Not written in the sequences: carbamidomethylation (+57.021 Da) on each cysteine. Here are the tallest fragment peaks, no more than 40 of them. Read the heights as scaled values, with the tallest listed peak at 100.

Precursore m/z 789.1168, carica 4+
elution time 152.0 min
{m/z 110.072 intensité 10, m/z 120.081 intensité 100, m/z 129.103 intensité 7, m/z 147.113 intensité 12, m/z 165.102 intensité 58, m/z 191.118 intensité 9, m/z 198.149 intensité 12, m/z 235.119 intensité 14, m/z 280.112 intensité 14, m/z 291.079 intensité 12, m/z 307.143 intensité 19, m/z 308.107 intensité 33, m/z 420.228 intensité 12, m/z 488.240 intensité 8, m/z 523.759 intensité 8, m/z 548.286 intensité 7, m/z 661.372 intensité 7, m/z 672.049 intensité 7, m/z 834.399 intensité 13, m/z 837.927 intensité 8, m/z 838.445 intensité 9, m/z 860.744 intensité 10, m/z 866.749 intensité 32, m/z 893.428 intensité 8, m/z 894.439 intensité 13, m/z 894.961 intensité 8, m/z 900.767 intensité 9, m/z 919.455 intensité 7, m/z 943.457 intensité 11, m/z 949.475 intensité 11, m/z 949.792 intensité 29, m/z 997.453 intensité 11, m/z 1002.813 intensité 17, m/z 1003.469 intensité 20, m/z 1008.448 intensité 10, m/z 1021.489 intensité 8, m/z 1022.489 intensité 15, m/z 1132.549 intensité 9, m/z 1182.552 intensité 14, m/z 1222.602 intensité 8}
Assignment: FCFTPHTEEGCLSERAALQEELQLCK, 0.90
Theoretical neutral mass: 3152.4365 Da
Mass error: +0.5 ppm
Matched intensity: 49%
Backbone bonds with an ion: 11 of 25
Protein: Fatty acid synthase (FASN, P49327)
Location: 1117-1142
Species: Homo sapiens
Fragment ions: 120.081 -> F immonium; 308.107 -> b2; 866.749 -> y22+++; 307.143 -> y2; 280.112 -> a2; 235.119 -> internal PH; 1182.552 -> y20++; 834.399 -> y21+++; 420.228 -> y3; 147.113 -> y1; 110.072 -> H immonium; 837.927 -> y14++; 129.103 -> y1-H2O; 661.372 -> y5; 548.286 -> y4; 919.455 -> y7

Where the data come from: Sample from Homo sapiens. The sample: method: Q Exactive, LC-MS/MS. Peptides were generated by digestion with trypsin. The data were collected using HCD fragmentation.